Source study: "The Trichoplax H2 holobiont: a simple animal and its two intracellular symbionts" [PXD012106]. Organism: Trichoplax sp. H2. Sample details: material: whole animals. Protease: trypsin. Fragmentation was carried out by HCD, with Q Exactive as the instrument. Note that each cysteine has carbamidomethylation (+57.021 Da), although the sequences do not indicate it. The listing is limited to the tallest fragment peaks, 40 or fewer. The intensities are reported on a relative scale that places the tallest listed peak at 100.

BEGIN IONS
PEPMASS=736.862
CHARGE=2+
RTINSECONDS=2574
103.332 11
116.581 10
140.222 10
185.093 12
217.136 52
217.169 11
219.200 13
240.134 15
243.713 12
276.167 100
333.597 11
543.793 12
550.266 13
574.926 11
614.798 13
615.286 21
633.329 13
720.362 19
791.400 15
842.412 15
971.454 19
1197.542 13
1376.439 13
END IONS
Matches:
1) MIEKENISHDTR	0.90
PTMs: none; Intensity explained: 51%; Observed mass: 1471.709 Da; Residues whose order the peaks leave open: M1-I2, E3-K4, N6-I7, S8-D10, T11-R12
Labelled peaks: 217.136 (a(2)), 276.167 (y(2)), 614.798 (y(10) 2+), 615.286 (y(5)), 842.412 (y(7)), 971.454 (y(8))